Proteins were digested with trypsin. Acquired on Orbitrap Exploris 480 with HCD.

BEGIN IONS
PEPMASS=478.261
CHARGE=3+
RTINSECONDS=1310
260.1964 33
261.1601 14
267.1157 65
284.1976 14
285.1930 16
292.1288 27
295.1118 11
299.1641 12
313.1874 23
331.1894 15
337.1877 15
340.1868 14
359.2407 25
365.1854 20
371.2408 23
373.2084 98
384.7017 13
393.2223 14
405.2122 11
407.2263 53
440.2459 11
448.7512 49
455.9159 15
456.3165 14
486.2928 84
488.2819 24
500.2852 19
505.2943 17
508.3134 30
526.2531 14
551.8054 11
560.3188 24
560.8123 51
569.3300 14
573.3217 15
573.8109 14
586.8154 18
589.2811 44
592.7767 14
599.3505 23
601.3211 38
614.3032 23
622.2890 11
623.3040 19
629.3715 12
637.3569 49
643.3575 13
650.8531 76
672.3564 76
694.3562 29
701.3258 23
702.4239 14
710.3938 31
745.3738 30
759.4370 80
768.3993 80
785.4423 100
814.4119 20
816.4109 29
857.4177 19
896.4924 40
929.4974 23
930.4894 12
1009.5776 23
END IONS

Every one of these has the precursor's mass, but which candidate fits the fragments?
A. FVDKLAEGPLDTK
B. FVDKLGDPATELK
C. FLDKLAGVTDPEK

Answer: C
Compare the matched b and y ions: 2 for A, 2 for B and 8 for C.

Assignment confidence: 0.99
Peak identities:
b2: 261.1601
y3: 373.2084
y11^2+: 586.8154
y5: 589.2811
b5-18: 599.3505
y12^2+: 643.3575
y7: 745.3738
y8: 816.4109
y9: 929.4974
Another precursor seems to contribute: MYQLHGTIEALR (3+, m/z 477.92): b2 295.1118, y3 359.2407, y4 488.2819, y7 759.4370, y8 896.4924, y9 1009.5776